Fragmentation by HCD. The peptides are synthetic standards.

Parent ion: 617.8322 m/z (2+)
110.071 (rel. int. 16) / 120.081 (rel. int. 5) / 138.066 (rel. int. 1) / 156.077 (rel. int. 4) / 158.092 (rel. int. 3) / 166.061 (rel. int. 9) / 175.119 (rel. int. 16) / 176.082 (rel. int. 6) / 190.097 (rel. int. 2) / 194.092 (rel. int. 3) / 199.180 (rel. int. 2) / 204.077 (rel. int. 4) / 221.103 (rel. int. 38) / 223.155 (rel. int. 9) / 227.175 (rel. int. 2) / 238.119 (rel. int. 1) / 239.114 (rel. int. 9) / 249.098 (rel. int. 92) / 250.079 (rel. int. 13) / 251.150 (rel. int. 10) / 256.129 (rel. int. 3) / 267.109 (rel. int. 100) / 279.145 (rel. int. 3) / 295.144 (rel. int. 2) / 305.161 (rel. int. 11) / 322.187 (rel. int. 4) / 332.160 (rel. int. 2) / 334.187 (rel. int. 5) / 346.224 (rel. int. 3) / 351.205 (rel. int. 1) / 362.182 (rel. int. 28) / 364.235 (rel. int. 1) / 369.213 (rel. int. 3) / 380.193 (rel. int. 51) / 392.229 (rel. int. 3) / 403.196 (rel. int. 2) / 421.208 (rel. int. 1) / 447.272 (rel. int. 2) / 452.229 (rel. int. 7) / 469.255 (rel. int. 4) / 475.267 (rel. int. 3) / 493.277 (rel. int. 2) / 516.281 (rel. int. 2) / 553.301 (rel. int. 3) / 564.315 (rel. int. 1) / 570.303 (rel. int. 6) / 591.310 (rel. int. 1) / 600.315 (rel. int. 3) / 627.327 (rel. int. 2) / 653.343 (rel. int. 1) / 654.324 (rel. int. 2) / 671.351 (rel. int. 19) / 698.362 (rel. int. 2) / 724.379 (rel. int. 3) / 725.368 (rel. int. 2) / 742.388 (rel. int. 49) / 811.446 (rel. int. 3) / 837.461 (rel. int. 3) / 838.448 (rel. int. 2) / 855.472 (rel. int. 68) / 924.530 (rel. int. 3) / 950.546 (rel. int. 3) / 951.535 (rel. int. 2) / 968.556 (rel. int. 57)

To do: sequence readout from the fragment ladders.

The neutral mass calculated from the precursor m/z 617.8322 and charge 2+ is 1233.650 Da.

The y series goes from the C-terminus, and its starting value is water plus a proton (19.018):
y1 175.119: +156.101 = R
y2 322.187: +147.068 = F
y3 469.255: +147.068 = F
y4 570.303: +101.048 = T
y5 671.351: +101.048 = T
y6 742.388: +71.037 = A
y7 855.472: +113.084 = L/I
y8 968.556: +113.084 = L/I
From the end of the y ladder to the whole peptide (MH+): 266.10 = maybe E + H; order not shown

We read the b series from the N-terminus, starting from a proton (1.007):
b2 267.109: +266.102 = maybe E + H; order not shown
b3 380.193: +113.084 = L/I
b4 493.277: +113.084 = L/I
b5 564.315: +71.038 = A

Combined: [gap 266.102]LLATTFFR. These steps give only the mass of each gap. L = Leu or Ile.

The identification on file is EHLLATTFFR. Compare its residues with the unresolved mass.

EH weighs 266.102, for the gap of 266.102.
The peptide's calculated mass is 1233.651 Da.

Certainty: high, 99%
Annotation: 110.071 is imm(H), 120.081 is imm(F), 158.092 is y1-NH3, 175.119 is y1, 199.180 is internal LL-CO, 223.155 is internal HL-CO, 227.175 is internal LL, 239.114 is a2, 249.098 is b2-H2O, 251.150 is internal HL, 267.109 is b2, 295.144 is internal FF, 305.161 is y2-NH3, 322.187 is y2, 362.182 is b3-H2O, 364.235 is internal HLL, 380.193 is b3, 421.208 is internal ATTF, 452.229 is y3-NH3, 469.255 is y3, 475.267 is b4-H2O, 493.277 is b4, 564.315 is b5, 570.303 is y4, 653.343 is y5-H2O, 654.324 is y5-NH3, 671.351 is y5, 724.379 is y6-H2O, 725.368 is y6-NH3, 742.388 is y6, 837.461 is y7-H2O, 838.448 is y7-NH3, 855.472 is y7, 950.546 is y8-H2O, 951.535 is y8-NH3, 968.556 is y8